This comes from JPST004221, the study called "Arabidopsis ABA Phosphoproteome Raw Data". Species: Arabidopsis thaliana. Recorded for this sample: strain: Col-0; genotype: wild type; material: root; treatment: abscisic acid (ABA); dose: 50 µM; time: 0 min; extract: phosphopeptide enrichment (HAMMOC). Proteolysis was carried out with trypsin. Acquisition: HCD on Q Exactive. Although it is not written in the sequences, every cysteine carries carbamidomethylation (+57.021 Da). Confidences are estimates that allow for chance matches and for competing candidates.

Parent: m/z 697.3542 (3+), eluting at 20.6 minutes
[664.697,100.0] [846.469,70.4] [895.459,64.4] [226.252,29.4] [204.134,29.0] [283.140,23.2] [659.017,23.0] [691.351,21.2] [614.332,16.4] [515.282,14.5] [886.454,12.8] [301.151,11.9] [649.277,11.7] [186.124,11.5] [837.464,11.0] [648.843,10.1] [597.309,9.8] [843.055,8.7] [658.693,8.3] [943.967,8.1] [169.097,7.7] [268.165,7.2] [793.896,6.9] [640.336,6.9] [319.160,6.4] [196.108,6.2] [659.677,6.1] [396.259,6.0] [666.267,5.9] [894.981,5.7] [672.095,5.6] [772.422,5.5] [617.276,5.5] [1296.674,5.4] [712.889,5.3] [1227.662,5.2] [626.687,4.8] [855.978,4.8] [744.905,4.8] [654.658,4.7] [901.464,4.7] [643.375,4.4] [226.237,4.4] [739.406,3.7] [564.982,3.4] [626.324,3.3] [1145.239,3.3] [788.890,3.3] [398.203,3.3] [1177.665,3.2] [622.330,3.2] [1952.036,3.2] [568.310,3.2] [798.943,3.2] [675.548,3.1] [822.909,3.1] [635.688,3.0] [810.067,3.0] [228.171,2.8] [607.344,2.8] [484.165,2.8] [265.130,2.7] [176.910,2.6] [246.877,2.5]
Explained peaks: y2+ +GK at 204.134; y3+ +D at 319.160; y5+ +PV at 515.282; y6+ +K at 643.375; y7+ +E at 772.422; y8+ +E at 901.464; y11+ +PTK at 1227.662; y11++ at 614.332; y16++ at 895.459; y16+++ at 597.309; y18+++ +GK at 659.017; b3+ +DGK at 301.151; b4+ +P at 398.203; b6+ +AV at 568.310; b16++ at 886.454; b17++ +D at 943.967; y2-H2O+ at 186.124; y12-H3PO4+ at 1296.674; y12-H3PO4++ at 648.843; y13-H3PO4++ at 712.889; y16-H3PO4++ at 846.469; b3-H2O+ at 283.140; b14-H3PO4++ at 739.406; b16-H3PO4++ at 837.464; b17-H3PO4++ at 894.981; precursor-H3PO4+++ at 664.697; precursor-H2O+++ at 691.351; int(PA) at 169.097; int(VK) at 228.171; int(PAV) at 268.165; int(KPAV) at 396.259
Peptide: DGKPAVKS[Phospho]PTKEEKPVDGK
Confidence in the match: 99%
Other possibilities: none
Modifications: phosphorylation on S8
Molecular formula: C87H149N24O33P
Error: -2.3 ppm
Matched intensity: 74%
Order not shown by the fragments: G2-K3, A5-V6, K7-S8, P9-K11, P15-V16, G18-K19